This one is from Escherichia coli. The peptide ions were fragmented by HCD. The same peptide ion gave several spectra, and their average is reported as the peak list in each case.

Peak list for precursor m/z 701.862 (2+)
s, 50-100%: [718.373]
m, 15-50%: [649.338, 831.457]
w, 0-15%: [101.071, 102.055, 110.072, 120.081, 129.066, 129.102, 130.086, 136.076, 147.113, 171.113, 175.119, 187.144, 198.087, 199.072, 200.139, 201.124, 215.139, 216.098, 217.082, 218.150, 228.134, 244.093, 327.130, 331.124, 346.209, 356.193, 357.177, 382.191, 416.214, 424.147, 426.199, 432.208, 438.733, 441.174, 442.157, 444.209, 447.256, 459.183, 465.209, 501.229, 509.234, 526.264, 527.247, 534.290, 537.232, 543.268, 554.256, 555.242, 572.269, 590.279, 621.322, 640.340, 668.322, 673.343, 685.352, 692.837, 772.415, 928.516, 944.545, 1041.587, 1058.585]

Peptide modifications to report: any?
Yes, it bears deamidation on Q4.

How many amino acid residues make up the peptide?
The peptide has 15 residues.

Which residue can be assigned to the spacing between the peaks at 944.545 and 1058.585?
A residue mass of 114.043, that of asparagine (N), matches the observed gap of 114.040.

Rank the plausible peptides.
GASQ[Deamidated]NIIPSSTGAAK - 99%

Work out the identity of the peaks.
| m/z | ion |
|---|---|
| 101.071 | a2 |
| 129.066 | b2 |
| 129.102 | y1-H2O |
| 130.086 | y1-NH3 |
| 147.113 | y1 |
| 198.087 | b3-H2O |
| 199.072 | internal SQ[Deamidated]-H2O |
| 200.139 | y2-H2O |
| 201.124 | y2-NH3 |
| 216.098 | b3 |
| 217.082 | internal SQ[Deamidated] |
| 218.150 | y2 |
| 228.134 | internal NI |
| 244.093 | internal Q[Deamidated]N |
| 327.130 | b4-H2O |
| 331.124 | internal SQ[Deamidated]N |
| 346.209 | y4 |
| 357.177 | internal Q[Deamidated]NI |
| 441.174 | b5-H2O |
| 442.157 | b5-NH3 |
| 444.209 | internal SQ[Deamidated]NI |
| 447.256 | y5 |
| 459.183 | b5 |
| 501.229 | internal PSSTGA |
| 534.290 | y6 |
| 554.256 | b6-H2O |
| 555.242 | b6-NH3 |
| 572.269 | b6 |
| 621.322 | y7 |
| 668.322 | b7-NH3 |
| 685.352 | b7 |
| 718.373 | y8 |
| 831.457 | y9 |
| 944.545 | y10 |
| 1058.585 | y11 |